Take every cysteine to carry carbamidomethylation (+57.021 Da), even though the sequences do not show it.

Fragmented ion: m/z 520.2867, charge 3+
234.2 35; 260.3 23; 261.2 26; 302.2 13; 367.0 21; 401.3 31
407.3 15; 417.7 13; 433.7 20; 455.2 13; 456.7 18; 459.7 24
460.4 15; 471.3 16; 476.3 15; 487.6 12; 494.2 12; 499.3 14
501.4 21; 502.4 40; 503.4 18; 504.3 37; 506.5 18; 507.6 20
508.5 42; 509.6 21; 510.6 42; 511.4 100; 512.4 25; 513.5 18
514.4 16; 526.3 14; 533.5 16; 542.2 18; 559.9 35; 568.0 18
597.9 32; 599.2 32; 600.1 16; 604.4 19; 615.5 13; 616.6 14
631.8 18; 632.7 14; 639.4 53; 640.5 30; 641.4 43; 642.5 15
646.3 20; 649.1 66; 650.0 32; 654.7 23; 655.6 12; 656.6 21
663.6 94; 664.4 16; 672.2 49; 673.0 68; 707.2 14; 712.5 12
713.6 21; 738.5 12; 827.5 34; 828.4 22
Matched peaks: [(234.2, "y2 +SK"), (476.3, "y4 +IE"), (604.4, "y5 +Q"), (367.0, "y6^2+ +K"), (459.7, "y8^2+ +AD"), (641.4, "b5"), (712.5, "b6 +A"), (827.5, "b7 +D"), (599.2, "b10^2+ +KQI"), (663.6, "b11^2+ +E"), (707.2, "b12^2+ +S"), (642.5, "b5 iso1"), (828.4, "b7 iso1")]
Interpretation: IRLEEADKQIESK
Probability: 99%
Also possible: none found
Modifications: none; Formula: C66H115N19O24; Theoretical neutral mass: 1557.8362 Da; Precursor error: +1.3 ppm; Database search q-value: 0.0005; Measured neutral mass: 1557.838 Da

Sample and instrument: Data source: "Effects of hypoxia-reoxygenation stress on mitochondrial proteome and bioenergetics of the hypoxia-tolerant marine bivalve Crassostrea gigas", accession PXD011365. Organism of origin: Magallana gigas. Sample details: material: gill mitochondria; extract: phosphoprotein-enriched mitochondrial proteins. Peptides were generated by digestion with trypsin. Fragment m/z values are accurate only to about 0.5.